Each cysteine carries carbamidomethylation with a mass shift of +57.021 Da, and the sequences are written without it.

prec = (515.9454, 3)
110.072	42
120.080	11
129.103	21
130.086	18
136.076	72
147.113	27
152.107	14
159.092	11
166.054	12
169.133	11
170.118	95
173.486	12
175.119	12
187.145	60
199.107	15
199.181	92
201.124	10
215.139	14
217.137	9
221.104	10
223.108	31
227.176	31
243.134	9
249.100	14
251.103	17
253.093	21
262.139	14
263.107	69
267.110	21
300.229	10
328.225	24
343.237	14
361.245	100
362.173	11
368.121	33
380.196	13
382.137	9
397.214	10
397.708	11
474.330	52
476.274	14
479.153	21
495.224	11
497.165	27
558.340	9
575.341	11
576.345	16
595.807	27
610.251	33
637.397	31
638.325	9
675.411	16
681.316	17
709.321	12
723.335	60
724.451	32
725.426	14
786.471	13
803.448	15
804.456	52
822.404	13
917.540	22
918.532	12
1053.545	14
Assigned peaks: 147.11 [y1]; 361.25 [y2]; 474.33 [y3]; 637.40 [y4]; 1053.55 [y8]; 595.81 [y9++]; 227.18 [b2]; 723.34 [b6]; 362.17 [b6++]; 822.40 [b7]; 129.10 [y1-H2O]; 130.09 [y1-NH3]; 343.24 [y2-H2O]; 199.18 [a2]; 328.23 [a3]; 368.12 [int(HDD)]; 380.20 [int(LEH)]; 382.14 [int(EHD)]; 495.22 [int(LEHD)]; 497.17 [int(EHDD)]; 110.07 [immonium H]; 136.08 [immonium Y]
Likeliest peptide: ILEHDDVSYLK(hib)K (fairly confident)
Formula: C70H112N16O23
Theoretical neutral mass: 1544.8086 Da
Error: +3.7 ppm
Intensity explained: 47%
Bond coverage: 9 of 11
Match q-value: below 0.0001
Precursor neutral mass: 1544.814 Da

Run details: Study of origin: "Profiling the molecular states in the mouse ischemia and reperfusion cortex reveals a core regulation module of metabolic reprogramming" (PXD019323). organism=Mus musculus. Proteolysis was carried out with trypsin. Peptides were fragmented with HCD and the spectra were recorded on Q Exactive Plus.